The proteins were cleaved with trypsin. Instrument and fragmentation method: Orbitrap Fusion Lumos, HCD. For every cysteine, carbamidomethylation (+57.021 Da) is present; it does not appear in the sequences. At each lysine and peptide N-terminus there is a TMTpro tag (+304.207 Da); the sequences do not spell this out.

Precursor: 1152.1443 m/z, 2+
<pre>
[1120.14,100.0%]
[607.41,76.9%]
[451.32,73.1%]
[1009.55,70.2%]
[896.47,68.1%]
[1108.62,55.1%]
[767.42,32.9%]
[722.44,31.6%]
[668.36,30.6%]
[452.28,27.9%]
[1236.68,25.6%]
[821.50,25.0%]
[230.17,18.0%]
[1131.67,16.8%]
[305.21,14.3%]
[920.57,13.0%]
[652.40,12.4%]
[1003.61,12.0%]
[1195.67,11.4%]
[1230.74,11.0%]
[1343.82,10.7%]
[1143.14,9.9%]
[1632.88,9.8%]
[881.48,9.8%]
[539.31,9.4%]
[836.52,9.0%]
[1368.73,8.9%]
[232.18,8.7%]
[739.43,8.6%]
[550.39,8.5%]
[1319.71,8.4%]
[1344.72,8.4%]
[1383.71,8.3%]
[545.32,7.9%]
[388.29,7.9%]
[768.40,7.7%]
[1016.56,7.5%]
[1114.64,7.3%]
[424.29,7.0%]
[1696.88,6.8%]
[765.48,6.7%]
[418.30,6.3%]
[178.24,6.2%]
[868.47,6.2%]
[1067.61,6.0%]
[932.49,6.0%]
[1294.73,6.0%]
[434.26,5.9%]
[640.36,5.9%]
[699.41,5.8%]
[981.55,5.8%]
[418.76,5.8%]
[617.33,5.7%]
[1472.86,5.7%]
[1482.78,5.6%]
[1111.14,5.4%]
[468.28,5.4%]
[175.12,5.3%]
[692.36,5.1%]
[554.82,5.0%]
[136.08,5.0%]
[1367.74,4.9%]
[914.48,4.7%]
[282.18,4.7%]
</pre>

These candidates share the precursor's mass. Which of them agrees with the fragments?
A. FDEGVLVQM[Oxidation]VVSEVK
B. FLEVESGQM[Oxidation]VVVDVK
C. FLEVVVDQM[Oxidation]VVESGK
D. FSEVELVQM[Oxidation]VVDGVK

Final answer: D, FSEVELVQM[Oxidation]VVDGVK. For the b and y ions, the match counts are 3 for A, 5 for B, 2 for C and 20 for D.

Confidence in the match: 0.99
Peaks accounted for: intact tag at 305.21, a1+ at 424.29, y1+ at 451.32, b1+ at 452.28, b2+ at 539.31, y2+ at 550.39, y3+ at 607.41, a3+ at 640.36, b3+ at 668.36, y4+ at 722.44, a4+ at 739.43, b4+ at 767.42, y5+ at 821.50, a5+ at 868.47, b5+ at 896.47, y6+ at 920.57, a6+ at 981.55, y7-CH4SO+ at 1003.61, b6+ at 1009.55, y7+ at 1067.61, b7+ at 1108.62, precursor-CH4SO++ at 1120.14, y8-CH4SO+ at 1131.67, precursor-H2O++ at 1143.14, y8+ at 1195.67, y9-CH4SO+ at 1230.74, b8+ at 1236.68, y9+ at 1294.73, b9-CH4SO+ at 1319.71, y10-CH4SO+ at 1343.82, b9+ at 1383.71, y11-CH4SO+ at 1472.86, b10+ at 1482.78, b12-CH4SO+ at 1632.88, b12+ at 1696.88